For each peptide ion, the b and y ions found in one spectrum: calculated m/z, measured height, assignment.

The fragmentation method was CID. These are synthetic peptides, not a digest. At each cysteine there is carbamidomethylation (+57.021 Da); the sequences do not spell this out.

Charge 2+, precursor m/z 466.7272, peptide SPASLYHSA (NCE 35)
BEGIN PEAKS
177.087=10 = y2
185.092=39 = b2
239.108=2 = y4 2+
256.129=45 = b3
314.146=16 = y3
339.166=1 = y6 2+
343.161=20 = b4
374.685=12 = y7 2+
378.687=23 = b7 2+
422.203=28 = b8 2+
423.211=100 = y8 2+
456.245=11 = b5
477.209=60 = y4
590.293=53 = y5
619.309=8 = b6
677.325=95 = y6
748.362=84 = y7
756.367=16 = b7
843.400=1 = b8
845.415=2 = y8
END PEAKS

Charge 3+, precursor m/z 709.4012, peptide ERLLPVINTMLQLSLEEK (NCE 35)
BEGIN PEAKS
200.121=1 = b3 2+
259.645=3 = y4 2+
276.155=7 = y2
286.151=3 = b2
303.161=3 = y5 2+
305.190=2 = b5 2+
354.724=3 = b6 2+
399.235=4 = b3
405.198=26 = y3
411.266=12 = b7 2+
423.732=5 = y7 2+
468.287=14 = b8 2+
480.274=8 = y8 2+
512.319=13 = b4
518.282=53 = y4
518.811=50 = b9 2+
545.794=17 = y9 2+
584.331=46 = b10 2+
596.318=41 = y10 2+
605.314=72 = y5
609.372=16 = b5
640.873=32 = b11 2+
653.340=40 = y11 2+
704.903=1 = b12 2+
708.440=1 = b6
709.882=1 = y12 2+
718.398=38 = y6
759.416=5 = y13 2+
761.445=100 = b13 2+
804.961=78 = b14 2+
821.524=35 = b7
846.457=47 = y7
861.503=49 = b15 2+
864.484=15 = y15 2+
921.026=9 = y16 2+
926.024=61 = b16 2+
935.567=11 = b8
959.541=79 = y8
990.545=62 = b17 2+
999.077=6 = y17 2+
1036.615=10 = b9
1090.581=16 = y9
1167.655=8 = b10
1191.629=10 = y10
1280.740=5 = b11
1305.672=3 = y11
1408.798=1 = b12
1418.756=1 = y12
END PEAKS

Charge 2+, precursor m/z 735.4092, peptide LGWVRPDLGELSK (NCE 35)
BEGIN PEAKS
234.145=10 = y2
323.692=1 = y6 2+
347.229=15 = y3
355.211=1 = b6 2+
357.192=6 = b3
381.206=1 = y7 2+
412.724=1 = b7 2+
456.261=3 = b4
469.266=1 = b8 2+
476.271=3 = y4
497.777=1 = b9 2+
507.783=2 = y9 2+
533.293=7 = y5
557.317=3 = y10 2+
562.298=11 = b10 2+
612.362=27 = b5
618.840=4 = b11 2+
646.377=78 = y6
650.356=13 = y11 2+
662.356=7 = b12 2+
678.867=14 = y12 2+
709.414=2 = b6
761.404=1 = y7
824.441=100 = b7
858.457=27 = y8
937.525=13 = b8
994.547=8 = b9
1014.558=8 = y9
1113.626=5 = y10
1123.589=61 = b10
1236.674=45 = b11
1299.706=1 = y11
1323.706=22 = b12
1356.727=1 = y12
END PEAKS

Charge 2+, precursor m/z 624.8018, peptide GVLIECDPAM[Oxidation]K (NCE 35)
BEGIN PEAKS
270.181=27 = b3
289.136=1 = y5 2+
294.148=2 = y2
365.185=1 = y3
369.151=1 = y6 2+
383.265=15 = b4
433.673=2 = y7 2+
462.238=32 = y4
490.215=16 = y8 2+
512.308=18 = b5
546.757=64 = y9 2+
577.265=18 = y5
596.291=1 = y10 2+
672.339=12 = b6
737.296=52 = y6
787.365=23 = b7
866.338=100 = y7
884.418=1 = b8
955.455=4 = b9
979.422=42 = y8
1092.506=6 = y9
1102.491=14 = b10
END PEAKS